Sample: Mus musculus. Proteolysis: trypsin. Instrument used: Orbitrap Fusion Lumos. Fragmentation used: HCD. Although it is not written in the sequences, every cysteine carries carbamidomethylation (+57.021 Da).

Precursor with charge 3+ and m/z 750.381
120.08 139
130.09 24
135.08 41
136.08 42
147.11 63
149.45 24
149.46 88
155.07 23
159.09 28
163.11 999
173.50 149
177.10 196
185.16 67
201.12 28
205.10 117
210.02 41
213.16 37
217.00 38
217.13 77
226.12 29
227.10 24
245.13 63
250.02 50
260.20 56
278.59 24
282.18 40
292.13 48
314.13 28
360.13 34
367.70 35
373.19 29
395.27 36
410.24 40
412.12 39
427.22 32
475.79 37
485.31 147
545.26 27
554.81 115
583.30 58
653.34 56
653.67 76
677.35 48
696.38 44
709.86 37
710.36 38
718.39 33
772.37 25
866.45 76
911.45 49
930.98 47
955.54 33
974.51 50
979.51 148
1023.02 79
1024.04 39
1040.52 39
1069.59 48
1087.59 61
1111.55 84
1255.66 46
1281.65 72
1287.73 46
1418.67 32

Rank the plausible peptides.
* GFSPESLIHGIAESQLCYIK - near certain

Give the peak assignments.
F immonium (120.08), y1-NH3 (130.09), Y immonium (136.08), y1 (147.11), a2 (177.10), b2 (205.10), y2 (260.20), b3 (292.13), int SPE (314.13), int PESL (427.22), y4 (583.30), y17³⁺ (653.34), y17³⁺ isotope (653.67), y5 (696.38), y12²⁺ (709.86), y12²⁺ isotope (710.36), y15²⁺ (866.45), y7 (911.45), y16²⁺ (930.98), y17²⁺ (979.51), y18²⁺ (1023.02), y8 (1040.52), y9 (1111.55), y11 (1281.65)